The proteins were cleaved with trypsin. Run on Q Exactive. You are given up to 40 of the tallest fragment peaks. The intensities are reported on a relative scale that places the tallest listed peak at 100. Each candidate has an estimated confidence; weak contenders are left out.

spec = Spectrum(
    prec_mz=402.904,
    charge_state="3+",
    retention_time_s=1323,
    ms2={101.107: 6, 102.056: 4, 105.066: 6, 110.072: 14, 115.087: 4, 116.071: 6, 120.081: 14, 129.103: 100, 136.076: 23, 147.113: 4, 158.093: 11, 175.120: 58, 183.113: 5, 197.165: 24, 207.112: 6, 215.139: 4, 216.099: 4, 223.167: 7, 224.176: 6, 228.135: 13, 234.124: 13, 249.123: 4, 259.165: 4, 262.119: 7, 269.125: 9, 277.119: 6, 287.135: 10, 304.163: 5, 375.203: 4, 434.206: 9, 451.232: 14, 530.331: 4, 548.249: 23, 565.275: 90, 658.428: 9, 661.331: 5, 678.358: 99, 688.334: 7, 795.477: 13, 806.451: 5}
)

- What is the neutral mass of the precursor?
  1205.690 Da, which is the difference m/z − 1.00728 multiplied by 3.

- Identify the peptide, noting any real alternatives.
  SQVPHKELLR
Certainty: 0.99

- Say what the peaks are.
  175.12  y(1)
530.33  y(4)
658.43  y(5)
216.10  b(2)
158.09  y(1)-NH3
101.11  immonium K
102.06  immonium E
110.07  immonium H

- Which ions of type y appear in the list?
  y1, y4 and y5.

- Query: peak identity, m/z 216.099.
  The annotation at m/z 216.099 is b(2), which stands for the first 2 residues (SQ), charge 1+.

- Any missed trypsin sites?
  Yes, 1: after K6.

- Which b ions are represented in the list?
  b2.